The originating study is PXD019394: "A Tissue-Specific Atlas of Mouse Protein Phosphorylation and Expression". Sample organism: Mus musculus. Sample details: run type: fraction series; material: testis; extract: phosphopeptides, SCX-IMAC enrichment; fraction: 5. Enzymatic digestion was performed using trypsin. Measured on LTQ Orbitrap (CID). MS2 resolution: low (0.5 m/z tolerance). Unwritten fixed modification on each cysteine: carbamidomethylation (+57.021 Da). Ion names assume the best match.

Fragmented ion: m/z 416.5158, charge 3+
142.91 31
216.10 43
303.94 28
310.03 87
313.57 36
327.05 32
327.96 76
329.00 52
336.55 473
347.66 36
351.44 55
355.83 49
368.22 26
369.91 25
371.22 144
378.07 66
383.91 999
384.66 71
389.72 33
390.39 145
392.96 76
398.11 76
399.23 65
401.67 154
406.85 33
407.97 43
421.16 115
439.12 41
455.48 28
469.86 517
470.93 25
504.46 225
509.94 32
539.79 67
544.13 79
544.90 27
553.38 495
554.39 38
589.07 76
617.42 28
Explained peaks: 371.22 y3; 421.16 y6 2+; 469.86 y7 2+; 553.38 y8 2+; 310.03 b3; 355.83 b6 2+; 504.46 y8-H3PO4 2+; 336.55 y8-H3PO4 3+; 539.79 y9-H3PO4 2+; 390.39 b7-H3PO4 2+; 383.91 precursor-H3PO4 3+
Proposed peptide: AAS[Phospho]PFRS[Phospho]PVR (0.99)
Modified residues: phosphorylation on S3 and phosphorylation on S7
Chemical formula: C48H80N16O19P2
Monoisotopic mass: 1246.5261 Da
Matched intensity: 70%
Cleavages seen: 5 of 9
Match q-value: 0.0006
Neutral mass: 1246.526 Da